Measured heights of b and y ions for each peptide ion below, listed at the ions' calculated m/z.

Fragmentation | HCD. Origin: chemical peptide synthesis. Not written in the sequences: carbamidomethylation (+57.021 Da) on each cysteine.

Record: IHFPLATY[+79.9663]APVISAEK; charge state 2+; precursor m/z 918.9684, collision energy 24
398.219[100] b3
1439.718[78] y13
793.897[77] y14++
251.150[45] b2
1586.787[19] y14
862.426[17] y15++
1158.544[15] y10
1229.581[15] y11
434.225[12] y4
720.363[12] y13++
608.355[11] b5
679.393[9] b6
1094.507[8] b9
743.430[7] y7
1403.712[7] b12
1290.628[6] b11
547.309[5] y5
814.467[5] y8
1057.497[5] y9
347.193[4] y3
1342.665[4] y12
147.113[2] y1
780.440[2] b7
845.916[2] b15++
1023.470[2] b8
276.155[1] y2

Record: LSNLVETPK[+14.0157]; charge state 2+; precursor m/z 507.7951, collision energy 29
587.340[100] y5
901.499[82] y8
814.467[76] y7
488.271[55] y4
315.166[37] b3
700.424[37] y6
201.123[35] b2
359.229[22] y3
258.181[21] y2
428.250[17] b4

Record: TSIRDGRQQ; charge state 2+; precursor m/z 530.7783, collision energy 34
147.076[100] y1
488.258[77] y4
393.714[62] b7++
573.299[46] b5
603.284[46] y5
457.744[38] b8++
189.087[31] b2
275.135[8] y2
436.738[8] y7++
786.422[8] b7
914.480[8] b8

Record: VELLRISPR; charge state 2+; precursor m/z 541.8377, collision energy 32
427.782[100] y7++
229.118[52] b2
472.288[24] y4
175.119[23] y1
811.504[20] b7
342.202[15] b3
359.204[15] y3
272.172[10] y2
371.240[4] y6++
908.556[4] b8
314.698[3] y5++
362.739[2] b6++
455.286[2] b4
628.389[2] y5
741.473[2] y6
854.557[2] y7

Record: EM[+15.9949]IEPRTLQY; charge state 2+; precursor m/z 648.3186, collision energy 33
777.425[100] y6
1019.552[39] y8
906.468[26] y7
277.085[23] b2
182.081[14] y1
390.169[6] b3
986.498[4] b8
310.140[3] y2
680.373[3] y5
437.210[2] b7++
1114.556[2] b9
557.782[1] b9++